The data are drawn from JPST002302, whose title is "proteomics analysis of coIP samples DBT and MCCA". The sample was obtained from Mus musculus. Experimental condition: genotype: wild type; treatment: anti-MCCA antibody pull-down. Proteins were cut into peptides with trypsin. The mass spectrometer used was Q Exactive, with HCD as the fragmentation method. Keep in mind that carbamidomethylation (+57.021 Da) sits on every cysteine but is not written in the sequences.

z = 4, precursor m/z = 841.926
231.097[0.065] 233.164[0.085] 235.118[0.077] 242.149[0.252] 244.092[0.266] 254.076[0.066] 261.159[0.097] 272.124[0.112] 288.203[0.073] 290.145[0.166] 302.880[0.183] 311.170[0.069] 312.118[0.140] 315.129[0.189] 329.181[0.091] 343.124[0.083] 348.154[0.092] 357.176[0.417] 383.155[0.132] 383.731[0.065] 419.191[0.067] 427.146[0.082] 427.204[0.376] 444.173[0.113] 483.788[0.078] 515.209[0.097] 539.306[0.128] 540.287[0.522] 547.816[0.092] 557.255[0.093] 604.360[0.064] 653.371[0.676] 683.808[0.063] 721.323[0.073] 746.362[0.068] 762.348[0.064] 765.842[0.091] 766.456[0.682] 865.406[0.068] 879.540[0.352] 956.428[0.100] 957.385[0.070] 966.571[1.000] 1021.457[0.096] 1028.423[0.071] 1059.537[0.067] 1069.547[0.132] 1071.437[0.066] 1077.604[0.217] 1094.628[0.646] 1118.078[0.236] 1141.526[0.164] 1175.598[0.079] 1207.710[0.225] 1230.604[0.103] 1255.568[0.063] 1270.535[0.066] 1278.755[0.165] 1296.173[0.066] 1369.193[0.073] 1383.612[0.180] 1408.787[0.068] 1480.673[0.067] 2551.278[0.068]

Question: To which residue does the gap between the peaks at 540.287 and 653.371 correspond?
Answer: Measured gap 113.084 versus residue mass 113.084: a match to leucine or isoleucine (L/I).

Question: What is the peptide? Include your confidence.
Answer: IDQAEAFLQNPHEFESTEALQSLLLLHDR (secure, 99%)

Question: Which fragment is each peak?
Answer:
m/z 231.10: int(TE)
m/z 233.16: int(FL-CO)
m/z 235.12: int(PH)
m/z 242.15: int(LQ)
m/z 244.09: int(DQ)
m/z 261.16: int(FL)
m/z 272.12: int(AEA)
m/z 290.15: y2
m/z 315.13: int(DQA)
m/z 329.18: a3
m/z 348.15: int(EAF)
m/z 357.18: b3
m/z 383.73: y6^2
m/z 419.19: int(AEAF)
m/z 427.20: y3
m/z 444.17: int(DQAE)
m/z 483.79: y8^2
m/z 539.31: y9-NH3^2
m/z 540.29: y4
m/z 547.82: y9^2
m/z 557.26: b5
m/z 604.36: y10^2
m/z 653.37: y5
m/z 766.46: y6
m/z 879.54: y7
m/z 966.57: y8
m/z 1069.55: y18^2
m/z 1077.60: y9-NH3
m/z 1094.63: y9
m/z 1118.08: y19^2
m/z 1207.71: y10
m/z 1230.60: y21-NH3^2
m/z 1278.76: y11
m/z 1369.19: y23^2

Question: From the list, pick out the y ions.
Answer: y2, y3, y4, y5, y6, y7, y8, y9, y10, y11, y18, y19 and y23.